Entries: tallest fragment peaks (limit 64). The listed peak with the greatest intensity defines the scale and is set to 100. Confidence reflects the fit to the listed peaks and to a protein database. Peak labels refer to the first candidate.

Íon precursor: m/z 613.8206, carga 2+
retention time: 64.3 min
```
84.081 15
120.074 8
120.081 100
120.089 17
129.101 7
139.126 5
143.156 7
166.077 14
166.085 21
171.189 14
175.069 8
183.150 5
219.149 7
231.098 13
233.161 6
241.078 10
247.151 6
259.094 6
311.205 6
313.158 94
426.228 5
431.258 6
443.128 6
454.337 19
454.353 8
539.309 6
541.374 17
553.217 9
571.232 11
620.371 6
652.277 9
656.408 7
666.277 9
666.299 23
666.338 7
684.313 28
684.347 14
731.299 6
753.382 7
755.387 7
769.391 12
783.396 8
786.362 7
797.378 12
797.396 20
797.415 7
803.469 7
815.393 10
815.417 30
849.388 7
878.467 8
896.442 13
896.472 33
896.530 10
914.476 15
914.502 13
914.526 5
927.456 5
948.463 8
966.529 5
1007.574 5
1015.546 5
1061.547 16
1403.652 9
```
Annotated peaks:
m/z 166.085: y1 +F
m/z 313.158: y2 +F
m/z 259.094: b2 +EE
m/z 815.417: b7
m/z 914.476: b8 +V
m/z 1061.547: b9 +F
m/z 241.078: b2-H2O
m/z 571.232: b5-H2O
m/z 684.313: b6-H2O
m/z 797.396: b7-H2O
m/z 896.472: b8-H2O
m/z 231.098: a2
m/z 454.337: int(KLLV)
m/z 84.081: K-NH3 immonium
m/z 120.081: F immonium
Best match: EEDSKLLVFF
Chance of being right: 90%
Mass error: +2.9 ppm; Bonds covered: 4 of 9; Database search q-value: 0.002; Source protein: NBAS subunit of NRZ tethering complex (NBAS, A2RRP1); Residues: 2121-2130; Organism: Homo sapiens

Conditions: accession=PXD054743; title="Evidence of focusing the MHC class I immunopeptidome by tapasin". The biological source of the sample is Homo sapiens. The study asks whether the peptide-editing chaperone tapasin focuses the MHC class I peptide repertoire toward high-affinity ligands. MHC class I peptides were eluted from 721.220 cells engineered to express tapasin and one of three closely related allomorphs: HLA-B*44:02 (tapasin dependent), HLA-B*44:05 (tapasin independent) or HLA-B*44:05 W147A (tapasin dependent). The peptides of each line were fractionated into pools and analysed by mass spectrometry. Experimental condition: strain: LCL 721.220; material: B-lymphoblast cell line; genotype: HLA-B*44:05 with tapasin; extract: MHC class I immunoaffinity purified peptides, acid eluted; fraction: 1. No protease was used to prepare these peptides. Tandem mass spectra were obtained on TripleTOF 5600.